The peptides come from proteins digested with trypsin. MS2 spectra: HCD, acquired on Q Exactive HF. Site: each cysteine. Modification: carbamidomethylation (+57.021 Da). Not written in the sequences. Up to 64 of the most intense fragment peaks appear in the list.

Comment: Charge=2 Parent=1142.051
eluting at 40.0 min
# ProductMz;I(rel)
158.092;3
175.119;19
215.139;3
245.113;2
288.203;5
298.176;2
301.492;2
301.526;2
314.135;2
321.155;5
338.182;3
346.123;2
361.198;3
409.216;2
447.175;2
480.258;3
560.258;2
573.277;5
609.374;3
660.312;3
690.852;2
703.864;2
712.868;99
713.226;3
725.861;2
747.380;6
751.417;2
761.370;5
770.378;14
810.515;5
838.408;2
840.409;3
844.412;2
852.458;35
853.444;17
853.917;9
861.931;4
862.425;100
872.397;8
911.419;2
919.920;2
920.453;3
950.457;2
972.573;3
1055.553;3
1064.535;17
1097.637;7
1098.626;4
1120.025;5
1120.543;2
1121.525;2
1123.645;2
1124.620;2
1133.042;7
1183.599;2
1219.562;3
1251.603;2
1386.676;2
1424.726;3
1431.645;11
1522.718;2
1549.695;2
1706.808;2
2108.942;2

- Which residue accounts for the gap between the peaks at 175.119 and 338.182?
  The interval measures 163.063 and matches tyrosine (Y), residue mass 163.063.

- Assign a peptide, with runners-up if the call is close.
  ITTEDPSN[+0.9840]GFRPDTGTIAAYR
Match confidence: 99%

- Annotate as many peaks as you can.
  862.425 y16(2+)
712.868 y13(2+)
852.458 y8
175.119 y1
1064.535 y10
770.378 y14(2+)
1431.645 b13
853.917 y16-NH3(2+)
1133.042 precursor-H2O(2+)
321.155 y2-NH3
761.370 y14-H2O(2+)
480.258 y4
361.198 GFR internal
158.092 y1-NH3
1219.562 b11
1424.726 y13
338.182 y2
660.312 PSN[+0.9840]GFR internal
215.139 b2
314.135 PDT internal
346.123 TED internal
1706.808 y16-NH3
560.258 b5
751.417 y7
703.864 y13-H2O(2+)
1522.718 y14-NH3
298.176 b3-H2O
409.216 y3
447.175 TTED internal
911.419 y17-NH3(2+)
950.457 y9-NH3

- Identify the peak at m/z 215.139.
  You are looking at b2 at m/z 215.139, which corresponds to the first 2 residues (IT), charge 1+.

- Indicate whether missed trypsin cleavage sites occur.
  There are none.